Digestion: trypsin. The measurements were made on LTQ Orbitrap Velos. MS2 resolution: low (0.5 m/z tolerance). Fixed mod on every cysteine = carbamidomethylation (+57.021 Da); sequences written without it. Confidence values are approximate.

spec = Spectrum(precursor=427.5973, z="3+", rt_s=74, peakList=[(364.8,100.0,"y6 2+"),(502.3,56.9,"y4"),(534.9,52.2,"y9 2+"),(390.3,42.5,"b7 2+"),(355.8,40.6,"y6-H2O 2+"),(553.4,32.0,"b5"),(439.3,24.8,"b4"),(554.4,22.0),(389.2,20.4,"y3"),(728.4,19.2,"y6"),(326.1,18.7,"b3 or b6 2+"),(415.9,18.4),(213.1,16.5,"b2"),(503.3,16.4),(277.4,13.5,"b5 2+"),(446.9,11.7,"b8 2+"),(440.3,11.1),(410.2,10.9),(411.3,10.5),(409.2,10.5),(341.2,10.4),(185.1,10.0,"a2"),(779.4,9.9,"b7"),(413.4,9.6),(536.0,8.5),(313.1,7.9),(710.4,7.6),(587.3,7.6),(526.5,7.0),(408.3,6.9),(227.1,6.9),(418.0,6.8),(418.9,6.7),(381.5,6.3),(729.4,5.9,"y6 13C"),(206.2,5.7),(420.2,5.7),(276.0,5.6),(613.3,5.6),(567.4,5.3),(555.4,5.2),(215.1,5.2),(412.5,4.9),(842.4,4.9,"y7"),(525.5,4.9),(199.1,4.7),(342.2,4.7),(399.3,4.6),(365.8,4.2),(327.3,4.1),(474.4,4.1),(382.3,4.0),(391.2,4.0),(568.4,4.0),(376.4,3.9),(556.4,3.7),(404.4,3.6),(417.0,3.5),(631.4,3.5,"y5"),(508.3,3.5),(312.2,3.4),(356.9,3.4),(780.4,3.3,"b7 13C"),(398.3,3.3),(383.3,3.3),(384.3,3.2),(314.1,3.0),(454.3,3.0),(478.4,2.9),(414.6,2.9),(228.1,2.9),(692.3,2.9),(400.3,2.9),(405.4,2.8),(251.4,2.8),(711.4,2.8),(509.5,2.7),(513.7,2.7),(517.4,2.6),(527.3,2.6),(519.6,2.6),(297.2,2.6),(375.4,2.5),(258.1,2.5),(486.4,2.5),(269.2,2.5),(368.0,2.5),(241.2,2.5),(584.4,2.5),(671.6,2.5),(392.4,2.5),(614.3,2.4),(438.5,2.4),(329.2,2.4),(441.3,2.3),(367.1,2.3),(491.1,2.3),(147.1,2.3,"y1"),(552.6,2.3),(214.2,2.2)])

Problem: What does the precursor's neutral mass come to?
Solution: (m/z − 1.00728) × 3 = 1279.770 Da.

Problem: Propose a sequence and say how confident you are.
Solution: {"LVLINPELLEK": "99%"}

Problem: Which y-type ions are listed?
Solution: y1, y3, y4, y5, y6, y7 and y9.

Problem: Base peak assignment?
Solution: For m/z 364.8, the assignment is y6 2+: the last 6 residues (PELLEK), charge 2+.